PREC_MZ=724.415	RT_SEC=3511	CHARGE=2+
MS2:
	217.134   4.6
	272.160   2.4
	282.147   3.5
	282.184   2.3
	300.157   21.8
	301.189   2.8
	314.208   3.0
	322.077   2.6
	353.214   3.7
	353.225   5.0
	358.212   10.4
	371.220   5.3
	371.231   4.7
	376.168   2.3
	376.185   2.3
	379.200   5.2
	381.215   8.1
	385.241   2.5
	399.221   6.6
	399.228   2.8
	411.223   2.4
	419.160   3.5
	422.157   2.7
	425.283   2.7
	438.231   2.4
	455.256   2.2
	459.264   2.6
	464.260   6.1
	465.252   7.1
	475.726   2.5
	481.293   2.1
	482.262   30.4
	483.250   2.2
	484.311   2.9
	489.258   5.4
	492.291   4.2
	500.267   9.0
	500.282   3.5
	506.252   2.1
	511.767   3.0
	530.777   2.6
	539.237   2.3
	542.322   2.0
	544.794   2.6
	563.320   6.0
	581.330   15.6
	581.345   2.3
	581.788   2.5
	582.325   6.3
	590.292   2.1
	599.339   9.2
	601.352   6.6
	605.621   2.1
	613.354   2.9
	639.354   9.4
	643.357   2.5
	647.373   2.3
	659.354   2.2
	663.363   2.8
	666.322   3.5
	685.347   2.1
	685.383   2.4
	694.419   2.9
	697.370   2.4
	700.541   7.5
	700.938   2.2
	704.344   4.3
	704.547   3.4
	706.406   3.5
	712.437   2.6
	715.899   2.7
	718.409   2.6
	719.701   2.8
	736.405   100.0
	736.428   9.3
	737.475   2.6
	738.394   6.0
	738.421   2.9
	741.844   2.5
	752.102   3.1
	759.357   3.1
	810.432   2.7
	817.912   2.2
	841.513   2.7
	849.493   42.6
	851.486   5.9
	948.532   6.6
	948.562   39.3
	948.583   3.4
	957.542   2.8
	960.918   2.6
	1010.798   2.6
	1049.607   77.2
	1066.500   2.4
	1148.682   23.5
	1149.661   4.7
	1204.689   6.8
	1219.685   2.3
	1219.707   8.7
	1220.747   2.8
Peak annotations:
272.16 → a3
282.15 → b3-H2O
300.16 → b3
314.21 → internal TVI
358.21 → internal IPF
371.23 → a4
379.20 → y3
381.22 → b4-H2O
399.22 → b4
482.26 → b5-H2O
492.29 → y4
500.27 → b5
581.33 → b6-H2O
599.34 → b6
601.35 → y11-H2O^2
639.35 → y5
694.42 → b7-H2O
712.44 → b7
715.90 → precursor-NH3^2
718.41 → y6-H2O
736.41 → y6
849.49 → y7
948.56 → y8
1049.61 → y9
1148.68 → y10
1219.71 → y11
Likeliest peptide: EVAVTVIPFIMTK
Conf.: secure, 99%
Elemental formula: C68H114N14O18S
Calculated mass: 1446.8156 Da
Intensity explained: 65%
Bond coverage: 9 of 12
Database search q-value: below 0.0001
Measured neutral mass: 1446.815 Da
Residues whose order the peaks leave open: E1-V2, M11-K13

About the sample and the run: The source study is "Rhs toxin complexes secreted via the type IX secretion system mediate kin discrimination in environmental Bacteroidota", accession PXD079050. Sampled organism(s): Chryseobacterium nematophagum. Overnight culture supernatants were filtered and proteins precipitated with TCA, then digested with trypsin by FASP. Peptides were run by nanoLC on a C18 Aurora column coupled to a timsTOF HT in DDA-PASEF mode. Sample conditions: material: culture supernatant (secreted proteins); genotype: wild type; time: overnight culture; extract: TCA precipitation. The sample was digested using trypsin. The experiment used timsTOF HT as its mass spectrometer.